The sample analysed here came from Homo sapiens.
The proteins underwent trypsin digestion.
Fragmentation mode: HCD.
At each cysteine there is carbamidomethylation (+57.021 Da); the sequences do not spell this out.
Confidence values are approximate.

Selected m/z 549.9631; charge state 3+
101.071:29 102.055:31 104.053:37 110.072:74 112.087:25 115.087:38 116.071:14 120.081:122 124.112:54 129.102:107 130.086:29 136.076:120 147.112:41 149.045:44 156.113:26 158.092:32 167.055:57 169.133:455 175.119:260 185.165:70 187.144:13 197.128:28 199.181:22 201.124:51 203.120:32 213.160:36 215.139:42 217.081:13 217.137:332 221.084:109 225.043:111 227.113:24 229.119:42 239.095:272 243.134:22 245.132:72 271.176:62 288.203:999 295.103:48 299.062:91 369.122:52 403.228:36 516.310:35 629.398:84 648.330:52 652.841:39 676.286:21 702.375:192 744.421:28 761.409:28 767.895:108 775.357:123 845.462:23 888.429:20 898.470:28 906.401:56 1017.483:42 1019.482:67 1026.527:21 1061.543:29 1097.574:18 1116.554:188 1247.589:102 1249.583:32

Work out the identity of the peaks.
- 102.055: immonium E
- 104.053: immonium M
- 112.087: immonium R-NH3
- 158.092: y1-NH3
- 175.119: y1
- 201.124: DL-CO internal
- 217.081: SE internal
- 217.137: a2
- 229.119: DL internal
- 245.132: b2
- 271.176: y2-NH3
- 288.203: y2
- 403.228: y3
- 516.310: y4
- 629.398: y5
- 652.841: y11^2
- 702.375: y12^2
- 744.421: y6
- 767.895: y13^2
- 845.462: y7
- 1019.482: b9
- 1061.543: y9

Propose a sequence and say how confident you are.
IMVSRSETDLLDIR
Confidence: high

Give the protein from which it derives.
Annexin A11 (ANXA11, P50995), residues 457 to 470.

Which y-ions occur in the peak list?
y1, y2, y3, y4, y5, y6, y7, y9, y11, y12 and y13.